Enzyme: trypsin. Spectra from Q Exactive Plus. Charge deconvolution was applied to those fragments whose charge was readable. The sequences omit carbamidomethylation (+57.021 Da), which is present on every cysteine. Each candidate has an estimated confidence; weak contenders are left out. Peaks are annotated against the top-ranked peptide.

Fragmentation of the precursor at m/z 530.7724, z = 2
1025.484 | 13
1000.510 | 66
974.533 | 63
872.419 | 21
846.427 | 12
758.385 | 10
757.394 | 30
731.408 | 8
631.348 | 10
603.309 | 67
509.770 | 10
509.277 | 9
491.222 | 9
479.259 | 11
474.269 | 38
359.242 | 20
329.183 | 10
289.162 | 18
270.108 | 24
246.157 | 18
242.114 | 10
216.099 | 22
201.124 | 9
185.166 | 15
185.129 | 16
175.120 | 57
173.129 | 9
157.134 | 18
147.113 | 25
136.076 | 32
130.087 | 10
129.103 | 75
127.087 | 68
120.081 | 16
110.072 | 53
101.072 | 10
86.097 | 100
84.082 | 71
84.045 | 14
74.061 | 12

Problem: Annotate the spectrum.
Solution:
  74.06 T immonium
  84.05 Q-NH3 immonium
  86.10 L/I immonium
  101.07 a1
  175.12 y1
  216.10 b2
  289.16 y2
  329.18 b3

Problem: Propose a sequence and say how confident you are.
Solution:
1. QSLTLNDNR, 95%

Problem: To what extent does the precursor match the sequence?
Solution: Calculation gives m/z 530.7727, hence an error of -0.6 ppm.

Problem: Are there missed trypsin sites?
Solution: No site was missed.